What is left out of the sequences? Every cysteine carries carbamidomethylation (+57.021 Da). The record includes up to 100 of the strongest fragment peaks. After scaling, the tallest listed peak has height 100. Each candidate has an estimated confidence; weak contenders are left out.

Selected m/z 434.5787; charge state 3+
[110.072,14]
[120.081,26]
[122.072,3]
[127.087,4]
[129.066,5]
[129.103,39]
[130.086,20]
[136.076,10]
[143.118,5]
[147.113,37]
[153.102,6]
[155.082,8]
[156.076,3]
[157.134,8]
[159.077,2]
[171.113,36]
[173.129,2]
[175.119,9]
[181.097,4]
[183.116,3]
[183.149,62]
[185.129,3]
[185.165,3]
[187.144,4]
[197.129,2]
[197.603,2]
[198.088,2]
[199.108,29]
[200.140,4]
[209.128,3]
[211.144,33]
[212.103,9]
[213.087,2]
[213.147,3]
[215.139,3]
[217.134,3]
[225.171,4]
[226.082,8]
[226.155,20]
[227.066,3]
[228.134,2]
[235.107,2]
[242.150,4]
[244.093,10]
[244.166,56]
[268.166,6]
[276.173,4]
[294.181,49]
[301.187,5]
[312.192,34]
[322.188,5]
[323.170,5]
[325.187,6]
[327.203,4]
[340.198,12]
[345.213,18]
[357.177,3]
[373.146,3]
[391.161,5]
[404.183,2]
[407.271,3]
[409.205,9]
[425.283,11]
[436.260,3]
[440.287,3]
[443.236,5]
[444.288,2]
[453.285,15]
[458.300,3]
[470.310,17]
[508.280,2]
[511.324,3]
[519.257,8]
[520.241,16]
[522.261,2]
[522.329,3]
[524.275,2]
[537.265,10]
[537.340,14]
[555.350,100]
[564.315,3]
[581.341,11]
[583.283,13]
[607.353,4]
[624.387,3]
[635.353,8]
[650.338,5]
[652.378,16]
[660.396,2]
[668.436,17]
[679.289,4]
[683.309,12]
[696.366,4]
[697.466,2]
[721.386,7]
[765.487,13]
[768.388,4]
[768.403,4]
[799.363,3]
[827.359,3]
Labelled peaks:
147.113	y1 +K
294.181	y2 +F
409.205	y3 +D
537.265	y4 +Q
721.386	y6 +AI
226.155	b2 +KP
340.198	b3 +N
453.285	b4 +I
581.341	b5 +Q
652.378	b6 +A
129.103	y1-H2O
130.086	y1-NH3
519.257	y4-H2O
520.241	y4-NH3
209.128	b2-NH3
322.188	b3-H2O
323.170	b3-NH3
436.260	b4-NH3
564.315	b5-NH3
635.353	b6-NH3
624.387	a6
325.187	int. PNI
357.177	int. IQD
391.161	int. QDF
120.081	Imm-F
Proposed peptide: KPNIQAIQDFK
Assignment confidence: 99%
Mods: none | Elemental formula: C59H96N16O17 | Cleavages seen: 9 of 10 | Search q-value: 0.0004 | Residues the ladder does not order: K1-P2

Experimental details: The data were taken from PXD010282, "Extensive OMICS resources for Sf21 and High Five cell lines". Species listed for the study: Spodoptera frugiperda and Trichoplusia ni. The sample: strain: Sf21; material: cells; extract: tryptic peptides, high pH reversed-phase prefractionated; method: MaxQuant Andromeda peak list, HCD FTMS. Digestion was done with trypsin. These are deconvoluted peaks, so an ion of higher charge, the precursor included, can appear at its 1+ m/z.